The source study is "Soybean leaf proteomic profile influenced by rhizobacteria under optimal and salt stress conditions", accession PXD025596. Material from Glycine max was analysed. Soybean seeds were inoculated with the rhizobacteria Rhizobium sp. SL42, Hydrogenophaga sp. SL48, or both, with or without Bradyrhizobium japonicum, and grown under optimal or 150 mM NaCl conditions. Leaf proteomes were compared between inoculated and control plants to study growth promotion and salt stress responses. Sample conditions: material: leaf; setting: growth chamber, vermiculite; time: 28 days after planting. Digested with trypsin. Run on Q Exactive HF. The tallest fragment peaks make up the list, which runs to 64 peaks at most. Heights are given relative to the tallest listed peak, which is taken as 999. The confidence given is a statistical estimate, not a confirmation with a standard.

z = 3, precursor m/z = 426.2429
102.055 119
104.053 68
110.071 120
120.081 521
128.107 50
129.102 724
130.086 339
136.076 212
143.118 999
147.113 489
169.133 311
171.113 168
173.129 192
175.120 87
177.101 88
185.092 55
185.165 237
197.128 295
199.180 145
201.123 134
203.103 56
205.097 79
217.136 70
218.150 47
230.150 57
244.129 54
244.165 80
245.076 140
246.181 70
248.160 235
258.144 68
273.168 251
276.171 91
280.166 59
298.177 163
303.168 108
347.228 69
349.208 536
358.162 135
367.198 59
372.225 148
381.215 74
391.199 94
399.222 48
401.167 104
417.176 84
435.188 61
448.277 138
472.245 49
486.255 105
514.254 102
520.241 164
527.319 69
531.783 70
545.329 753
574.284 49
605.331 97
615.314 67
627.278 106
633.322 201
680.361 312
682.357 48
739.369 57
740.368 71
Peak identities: 147.113 is y1 +K, 248.160 is y2 +T, 349.208 is y3 +T, 448.277 is y4 +V, 545.329 is y5 +P, 273.168 is y5^2, 276.171 is b2 +FK, 391.199 is b3 +D, 520.241 is b4 +E, 633.322 is b5 +I, 129.102 is y1-H2O, 130.086 is y1-NH3, 230.150 is y2-H2O, 527.319 is y5-H2O, 615.314 is b5-H2O, 605.331 is a5, 280.166 is internal PVT-H2O, 298.177 is internal PVT, 358.162 is internal DEI, 399.222 is internal PVTT, 486.255 is internal KDEI, 102.055 is imm(E), 120.081 is imm(F)
Assignment: FKDEIVPVTTK - 0.99
Mods: none | Elemental formula: C59H97N13O18 | Calculated monoisotopic mass: 1275.7075 Da | Error: -0.5 ppm | Intensity explained: 50% | Bond coverage: 9 of 10 | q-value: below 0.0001 | Precursor neutral mass: 1275.707 Da | Order not fixed by the main ion series: F1-K2